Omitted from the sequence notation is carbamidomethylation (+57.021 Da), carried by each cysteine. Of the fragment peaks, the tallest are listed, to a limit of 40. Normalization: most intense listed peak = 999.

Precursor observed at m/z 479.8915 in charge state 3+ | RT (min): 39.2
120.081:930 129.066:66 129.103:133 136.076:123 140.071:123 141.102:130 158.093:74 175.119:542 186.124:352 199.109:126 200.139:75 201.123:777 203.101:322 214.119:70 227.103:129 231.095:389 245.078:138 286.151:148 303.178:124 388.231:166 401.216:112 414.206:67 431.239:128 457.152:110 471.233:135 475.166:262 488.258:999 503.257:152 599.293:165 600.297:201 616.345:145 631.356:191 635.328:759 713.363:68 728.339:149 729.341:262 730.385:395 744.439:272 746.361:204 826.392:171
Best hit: TEEDLSQFGQQR, almost certain
Monoisotopic mass: 1436.6532 Da
Precursor mass error: -0.4 ppm
Share of listed intensity explained: 61%
Measured neutral mass: 1436.653 Da
Residues the ladder does not order: T1-E2, E3-D4, L5-Q7
Marked peaks: 175.119: y(1) | 303.178: y(2) | 431.239: y(3) | 488.258: y(4) | 635.328: y(5) | 231.095: b(2) | 475.166: b(4) | 158.093: y(1)-NH3 | 286.151: y(2)-NH3 | 414.206: y(3)-NH3 | 471.233: y(4)-NH3 | 746.361: y(6)-NH3 | 203.101: a(2) | 201.123: LS internal | 245.078: ED internal | 120.081: immonium F

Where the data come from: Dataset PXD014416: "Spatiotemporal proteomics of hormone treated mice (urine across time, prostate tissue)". The material is from Mus musculus. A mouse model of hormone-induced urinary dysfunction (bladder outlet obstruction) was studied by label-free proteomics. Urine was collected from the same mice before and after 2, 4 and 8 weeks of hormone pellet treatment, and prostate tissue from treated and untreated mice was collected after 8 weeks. Sample conditions: material: prostate; treatment: untreated; time: 8 weeks. Proteins were proteolysed with trypsin. Spectra were acquired by HCD fragmentation; the instrument was Q Exactive.